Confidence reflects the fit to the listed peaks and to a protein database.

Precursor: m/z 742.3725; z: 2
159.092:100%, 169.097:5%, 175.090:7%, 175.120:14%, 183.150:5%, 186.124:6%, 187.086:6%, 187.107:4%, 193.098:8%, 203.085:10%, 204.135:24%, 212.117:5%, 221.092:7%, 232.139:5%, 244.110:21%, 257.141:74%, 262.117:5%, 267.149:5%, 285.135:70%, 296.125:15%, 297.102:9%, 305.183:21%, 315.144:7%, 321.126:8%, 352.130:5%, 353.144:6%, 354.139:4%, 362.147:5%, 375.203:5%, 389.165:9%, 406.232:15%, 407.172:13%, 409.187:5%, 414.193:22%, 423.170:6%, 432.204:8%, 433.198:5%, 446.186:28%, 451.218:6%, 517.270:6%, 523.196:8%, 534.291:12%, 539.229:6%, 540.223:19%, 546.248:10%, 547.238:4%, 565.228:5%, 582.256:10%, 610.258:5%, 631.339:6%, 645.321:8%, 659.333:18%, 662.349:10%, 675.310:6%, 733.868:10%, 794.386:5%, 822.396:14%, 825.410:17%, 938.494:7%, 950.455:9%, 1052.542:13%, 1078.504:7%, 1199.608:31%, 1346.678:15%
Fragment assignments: 186.124 y2-H2O, 187.107 y2-NH3, 204.135 y2, 257.141 a2, 262.117 int FN, 285.135 b2, 305.183 y3, 375.203 int FNL, 406.232 y4, 409.187 int FFN, 414.193 b3-H2O, 432.204 b3, 534.291 y5, 546.248 b4, 631.339 a5, 645.321 y6-NH3, 659.333 b5, 662.349 y6, 822.396 b6, 825.410 y7, 938.494 y8, 950.455 b7, 1052.542 y9, 1078.504 b8, 1199.608 y10, 1346.678 y11
Candidate: HFFNLYQQTTGK
Match confidence: firm, 99%
PTMs: none | Error: +3.3 ppm | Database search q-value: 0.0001 | Protein's organism: Bombyx mori | Measured neutral mass: 1482.730 Da

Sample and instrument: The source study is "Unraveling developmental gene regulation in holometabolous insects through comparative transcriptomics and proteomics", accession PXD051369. The sample was taken from Bombyx mori. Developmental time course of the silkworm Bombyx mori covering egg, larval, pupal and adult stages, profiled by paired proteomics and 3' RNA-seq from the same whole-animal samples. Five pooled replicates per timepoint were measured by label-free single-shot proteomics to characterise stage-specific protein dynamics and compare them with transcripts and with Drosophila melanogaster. Digestion of the proteins employed trypsin. Run on Orbitrap Exploris 480, fragmented with HCD.